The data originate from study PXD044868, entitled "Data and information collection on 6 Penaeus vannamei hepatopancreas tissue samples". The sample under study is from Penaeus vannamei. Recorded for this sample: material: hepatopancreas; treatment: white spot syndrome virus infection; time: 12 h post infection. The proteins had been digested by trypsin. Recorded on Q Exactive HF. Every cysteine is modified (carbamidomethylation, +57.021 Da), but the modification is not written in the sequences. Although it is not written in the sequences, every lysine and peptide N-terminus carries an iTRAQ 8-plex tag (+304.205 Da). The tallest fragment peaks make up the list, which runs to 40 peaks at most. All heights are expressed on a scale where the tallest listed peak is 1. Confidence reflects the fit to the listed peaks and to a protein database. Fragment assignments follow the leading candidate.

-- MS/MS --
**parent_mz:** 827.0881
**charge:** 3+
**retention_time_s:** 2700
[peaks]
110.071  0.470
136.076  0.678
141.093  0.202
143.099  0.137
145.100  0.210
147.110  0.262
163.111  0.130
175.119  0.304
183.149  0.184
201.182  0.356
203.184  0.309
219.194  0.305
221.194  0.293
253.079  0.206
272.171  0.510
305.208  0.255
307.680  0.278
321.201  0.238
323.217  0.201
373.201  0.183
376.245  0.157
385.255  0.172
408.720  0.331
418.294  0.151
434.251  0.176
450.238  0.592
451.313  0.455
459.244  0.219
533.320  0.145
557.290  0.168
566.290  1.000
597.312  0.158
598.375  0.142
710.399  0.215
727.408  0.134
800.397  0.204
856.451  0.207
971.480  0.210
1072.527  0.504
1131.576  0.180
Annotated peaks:
| m/z | ion |
|---|---|
| 566.290 | b8^2+ |
| 136.076 | immonium Y |
| 450.238 | b6-H2O^2+ |
| 272.171 | y2 |
| 1072.527 | y9 |
| 110.071 | immonium H |
| 408.720 | b5^2+ |
| 175.119 | y1 |
| 307.680 | b3^2+ |
| 459.244 | b6^2+ |
| 971.480 | y8 |
| 856.451 | y7 |
| 373.201 | b4^2+ |
| 1131.576 | b8 |
| 385.255 | y3 |
| 557.290 | b8-H2O^2+ |
| 376.245 | b1 |
| 727.408 | y6 |
Sequences that fit:
1) AHTMATVDYITDEENVLPR (confidence 0.99)
Modifications: only the fixed ones
Formula: C100[13C]7H171N28[15N]O36S
Mass error: +2.3 ppm
Matched intensity: 56%
Backbone bonds with an ion: 13 of 18
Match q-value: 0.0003
Measured neutral mass: 2478.242 Da